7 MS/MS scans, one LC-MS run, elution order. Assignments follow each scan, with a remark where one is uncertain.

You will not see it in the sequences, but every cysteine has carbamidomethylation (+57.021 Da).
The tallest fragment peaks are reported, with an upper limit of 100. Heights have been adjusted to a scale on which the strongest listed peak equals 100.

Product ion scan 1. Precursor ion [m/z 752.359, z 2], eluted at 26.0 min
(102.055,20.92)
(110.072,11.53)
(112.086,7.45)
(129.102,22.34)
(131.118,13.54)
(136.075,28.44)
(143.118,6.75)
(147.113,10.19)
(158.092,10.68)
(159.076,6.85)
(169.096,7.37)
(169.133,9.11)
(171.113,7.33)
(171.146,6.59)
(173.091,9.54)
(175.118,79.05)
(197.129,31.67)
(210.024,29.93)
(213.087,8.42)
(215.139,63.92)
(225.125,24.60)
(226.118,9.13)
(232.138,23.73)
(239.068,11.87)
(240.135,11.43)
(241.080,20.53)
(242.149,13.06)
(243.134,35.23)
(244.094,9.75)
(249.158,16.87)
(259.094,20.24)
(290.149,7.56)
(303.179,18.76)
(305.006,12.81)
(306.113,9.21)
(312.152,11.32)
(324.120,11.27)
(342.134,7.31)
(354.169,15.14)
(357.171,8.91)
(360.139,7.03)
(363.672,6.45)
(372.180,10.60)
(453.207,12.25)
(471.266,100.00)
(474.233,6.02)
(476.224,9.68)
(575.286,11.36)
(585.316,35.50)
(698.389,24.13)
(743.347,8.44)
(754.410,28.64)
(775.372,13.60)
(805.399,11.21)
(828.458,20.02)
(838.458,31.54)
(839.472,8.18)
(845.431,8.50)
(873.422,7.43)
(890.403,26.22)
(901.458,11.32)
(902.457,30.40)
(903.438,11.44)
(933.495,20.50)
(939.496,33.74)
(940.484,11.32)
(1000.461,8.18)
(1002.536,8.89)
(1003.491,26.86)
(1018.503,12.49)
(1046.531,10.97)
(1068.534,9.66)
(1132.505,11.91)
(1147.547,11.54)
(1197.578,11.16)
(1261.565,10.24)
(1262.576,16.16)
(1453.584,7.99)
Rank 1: ELEETGM[Oxidation]LNPAAGR [99%]
Mods: oxidation on M7; Elemental formula: C61H102N18O24S; Calculated mass: 1502.7035 Da; Matched intensity: 51%; Bonds covered: 11 of 13; Order not shown by the fragments: E1-L2, P10-A11
Fragment assignments: 471.27 -> y5 | 175.12 -> y1 | 215.14 -> a2 | 585.32 -> y6 | 243.13 -> b2 | 939.50 -> y10-CH4SO | 902.46 -> y9 | 1003.49 -> y10 | 225.13 -> b2-H2O | 698.39 -> y7 | 232.14 -> y2 | 102.06 -> a1 | 241.08 -> internal-EE-H2O | 259.09 -> internal-EE | 303.18 -> y3 | 354.17 -> b3-H2O | 240.14 -> internal-PAA | 1197.58 -> y12-CH4SO | 158.09 -> y1-NH3 | 372.18 -> b3 | 1261.57 -> y12 | 306.11 -> internal-TGM[Oxidation] | 845.43 -> y8 | 743.35 -> precursor-H2O^2+ | 112.09 -> imm R-NH3 | 169.10 -> internal-PA | 360.14 -> internal-EET | 159.08 -> internal-TG

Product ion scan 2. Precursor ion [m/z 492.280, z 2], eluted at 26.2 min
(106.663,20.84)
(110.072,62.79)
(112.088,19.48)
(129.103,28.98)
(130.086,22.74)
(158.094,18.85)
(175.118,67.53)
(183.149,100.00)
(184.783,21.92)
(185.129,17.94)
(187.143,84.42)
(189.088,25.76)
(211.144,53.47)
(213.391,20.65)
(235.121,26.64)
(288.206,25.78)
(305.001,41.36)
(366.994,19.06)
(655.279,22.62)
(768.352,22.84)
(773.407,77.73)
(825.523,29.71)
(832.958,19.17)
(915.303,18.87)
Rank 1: IPDAVAELR [90%]
Mods: none; Elemental formula: C43H74N12O14; Calculated mass: 982.5447 Da; Matched intensity: 42%; Bonds covered: 3 of 8; Order not shown by the fragments: I1-P2, D3-E7
Fragment assignments: 183.15 -> a2 | 773.41 -> y7 | 175.12 -> y1 | 211.14 -> b2 | 288.21 -> y2 | 112.09 -> imm R-NH3 | 158.09 -> y1-NH3

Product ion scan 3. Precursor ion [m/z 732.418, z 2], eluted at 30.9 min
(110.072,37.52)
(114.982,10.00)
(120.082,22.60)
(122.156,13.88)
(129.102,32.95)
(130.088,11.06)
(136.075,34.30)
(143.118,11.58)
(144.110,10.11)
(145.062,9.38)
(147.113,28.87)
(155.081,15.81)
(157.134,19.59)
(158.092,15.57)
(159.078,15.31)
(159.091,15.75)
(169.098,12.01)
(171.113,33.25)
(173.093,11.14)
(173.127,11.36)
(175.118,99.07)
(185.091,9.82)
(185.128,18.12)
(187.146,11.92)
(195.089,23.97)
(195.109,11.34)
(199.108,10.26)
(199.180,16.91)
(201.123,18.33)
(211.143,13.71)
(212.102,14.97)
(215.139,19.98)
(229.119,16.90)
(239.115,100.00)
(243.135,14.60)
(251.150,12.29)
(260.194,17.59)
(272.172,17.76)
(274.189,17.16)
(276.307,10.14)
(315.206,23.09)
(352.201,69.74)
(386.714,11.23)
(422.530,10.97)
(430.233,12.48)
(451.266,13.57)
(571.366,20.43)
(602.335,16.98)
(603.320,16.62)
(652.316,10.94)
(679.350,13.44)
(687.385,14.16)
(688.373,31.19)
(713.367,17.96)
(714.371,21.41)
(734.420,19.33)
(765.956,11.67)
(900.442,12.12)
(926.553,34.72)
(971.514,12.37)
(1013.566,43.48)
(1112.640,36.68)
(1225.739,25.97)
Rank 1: THLVSPAVAAATAVR [90%]
Mods: none; Elemental formula: C64H110N20O19; Calculated mass: 1462.8256 Da; Matched intensity: 39%; Bonds covered: 6 of 14; Order not shown by the fragments: T1-H2, P6-A13
Fragment assignments: 239.12 -> b2 | 175.12 -> y1 | 352.20 -> b3 | 1013.57 -> y11 | 110.07 -> imm H | 1112.64 -> y12 | 926.55 -> y10 | 688.37 -> b7-H2O | 1225.74 -> y13 | 274.19 -> y2 | 158.09 -> y1-NH3 | 451.27 -> b4

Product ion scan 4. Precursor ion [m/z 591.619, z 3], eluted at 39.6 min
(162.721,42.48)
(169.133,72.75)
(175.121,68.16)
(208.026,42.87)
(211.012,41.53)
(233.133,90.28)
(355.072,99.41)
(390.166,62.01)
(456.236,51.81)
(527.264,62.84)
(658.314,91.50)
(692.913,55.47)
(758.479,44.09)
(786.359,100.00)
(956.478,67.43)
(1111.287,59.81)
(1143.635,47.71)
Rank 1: M[Oxidation]LEVEQAGIQMAGHSR [90%]
Mods: oxidation on M1; Elemental formula: C72H121N23O25S2; Calculated mass: 1771.8345 Da; Matched intensity: 54%; Bonds covered: 7 of 15; Order not shown by the fragments: M1-E3, V4-A7, G8-I9, G13-S15
Fragment assignments: 786.36 -> y7 | 658.31 -> y6 | 233.13 -> a2 | 175.12 -> y1 | 956.48 -> y9 | 527.26 -> y5 | 390.17 -> b3 | 456.24 -> y4

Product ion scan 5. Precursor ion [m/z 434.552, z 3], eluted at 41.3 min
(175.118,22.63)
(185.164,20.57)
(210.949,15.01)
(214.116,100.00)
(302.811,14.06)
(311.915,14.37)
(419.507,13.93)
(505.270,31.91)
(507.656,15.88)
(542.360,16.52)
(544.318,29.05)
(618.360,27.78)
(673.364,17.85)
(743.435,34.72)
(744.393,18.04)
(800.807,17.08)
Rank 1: GGFPGMHLGSVSR [90%]
Mods: none; Elemental formula: C56H88N18O16S; Calculated mass: 1300.6346 Da; Matched intensity: 20%; Bonds covered: 3 of 12; Order not shown by the fragments: G1-H7, G9-S12
Fragment assignments: 505.27 -> y5 | 618.36 -> y6 | 175.12 -> y1

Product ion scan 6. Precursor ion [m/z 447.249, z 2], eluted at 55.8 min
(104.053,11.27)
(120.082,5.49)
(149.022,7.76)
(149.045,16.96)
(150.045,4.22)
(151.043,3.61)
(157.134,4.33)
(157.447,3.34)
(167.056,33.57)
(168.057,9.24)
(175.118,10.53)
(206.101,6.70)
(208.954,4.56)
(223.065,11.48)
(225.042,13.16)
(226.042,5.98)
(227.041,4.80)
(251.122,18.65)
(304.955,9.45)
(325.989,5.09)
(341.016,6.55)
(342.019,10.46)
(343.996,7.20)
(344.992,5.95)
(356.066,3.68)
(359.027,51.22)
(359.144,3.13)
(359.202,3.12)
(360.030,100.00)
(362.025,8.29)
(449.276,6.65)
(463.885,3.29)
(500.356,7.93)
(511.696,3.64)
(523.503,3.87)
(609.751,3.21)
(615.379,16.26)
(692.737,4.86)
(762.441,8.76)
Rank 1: MFDLLVR [99%]
Mods: none; Elemental formula: C41H68N10O10S; Calculated mass: 892.4841 Da; Matched intensity: 18%; Bonds covered: 4 of 6; Order not shown by the fragments: L4-V6
Fragment assignments: 251.12 -> a2 | 615.38 -> y5 | 104.05 -> imm M | 175.12 -> y1 | 762.44 -> y6 | 500.36 -> y4 | 120.08 -> imm F

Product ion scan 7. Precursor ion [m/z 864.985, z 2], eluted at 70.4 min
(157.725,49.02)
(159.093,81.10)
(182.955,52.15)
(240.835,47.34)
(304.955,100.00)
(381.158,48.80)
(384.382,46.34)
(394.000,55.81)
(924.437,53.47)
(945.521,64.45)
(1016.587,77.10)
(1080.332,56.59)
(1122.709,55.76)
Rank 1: TVWGVGIAPSITTASLR [60%]
Fragment assignments: 159.09 -> imm W | 1016.59 -> y10 | 945.52 -> y9

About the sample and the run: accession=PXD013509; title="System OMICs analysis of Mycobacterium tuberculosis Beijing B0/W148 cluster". The sample was prepared from Mycobacterium tuberculosis. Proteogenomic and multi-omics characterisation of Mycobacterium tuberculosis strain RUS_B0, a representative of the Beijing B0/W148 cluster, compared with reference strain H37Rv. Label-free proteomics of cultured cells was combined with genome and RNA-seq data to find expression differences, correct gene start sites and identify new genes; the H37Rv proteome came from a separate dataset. Cells grown statically in Middlebrook 7H9 with OADC, bead-beating lysis, SDS/DTT, 1D SDS-PAGE, in-gel trypsin digestion (fractionated or total load), C18 cleanup; nano-LC C18 with Q Exactive HF, data-dependent top-25 HCD. The sample: material: cells; medium: Middlebrook 7H9 with OADC; extract: whole-cell lysate, in-gel trypsin digest. Proteins were cut into peptides with trypsin.